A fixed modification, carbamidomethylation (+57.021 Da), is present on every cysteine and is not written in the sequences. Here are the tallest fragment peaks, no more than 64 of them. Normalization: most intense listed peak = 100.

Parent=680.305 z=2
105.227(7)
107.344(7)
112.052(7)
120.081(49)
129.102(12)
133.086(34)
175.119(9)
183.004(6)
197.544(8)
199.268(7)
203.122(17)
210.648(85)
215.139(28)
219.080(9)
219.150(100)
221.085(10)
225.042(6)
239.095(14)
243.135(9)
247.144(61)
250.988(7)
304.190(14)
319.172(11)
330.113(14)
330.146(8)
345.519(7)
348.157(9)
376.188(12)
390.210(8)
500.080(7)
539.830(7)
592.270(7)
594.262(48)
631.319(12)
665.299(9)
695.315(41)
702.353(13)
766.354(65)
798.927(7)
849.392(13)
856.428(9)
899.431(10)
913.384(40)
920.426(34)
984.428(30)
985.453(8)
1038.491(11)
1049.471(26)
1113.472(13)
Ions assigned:
- 175.119: y1 +R
- 319.172: y3 +GS
- 390.210: y4 +A
- 695.315: y7 +TGM[+15.9949]
- 348.157: y7++
- 913.384: y9 +M[+15.9949]A
- 984.428: y10 +A
- 1113.472: y11 +E
- 247.144: b2 +VF
- 376.188: b3 +E
- 594.262: b5 +AM[+15.9949]
- 665.299: b6 +A
- 766.354: b7 +T
- 631.319: y7-CH4SO
- 702.353: y8-CH4SO
- 849.392: y9-CH4SO
- 920.426: y10-CH4SO
- 1049.471: y11-CH4SO
- 219.150: a2
- 219.080: AM[+15.9949] internal
- 120.081: immonium F
Peptide call: VFEAM[+15.9949]ATGM[+15.9949]AGSR
Probability correct: 0.99
Elemental formula: C55H90N16O20S2
Theoretical neutral mass: 1358.5959 Da
Share of listed intensity explained: 62%
Backbone bonds with an ion: 9 of 12
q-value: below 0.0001
Protein's organism: Cupriavidus necator
Precursor neutral mass: 1358.595 Da
Order not fixed by the main ion series: V1-F2, G8-M9, G11-S12

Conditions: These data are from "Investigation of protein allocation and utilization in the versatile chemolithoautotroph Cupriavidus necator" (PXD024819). Species sampled: Cupriavidus necator H16. Recorded for this sample: strain: H16 (DSM 428); genome: GCA_000009285.2; material: whole cells; setting: chemostat steady state; medium: minimal medium, ammonium limitation (fructose carbon source); dilution rate: 0.25 per hour. Proteins were proteolysed with trypsin. Tandem mass spectra were obtained on Q Exactive HF by means of HCD fragmentation.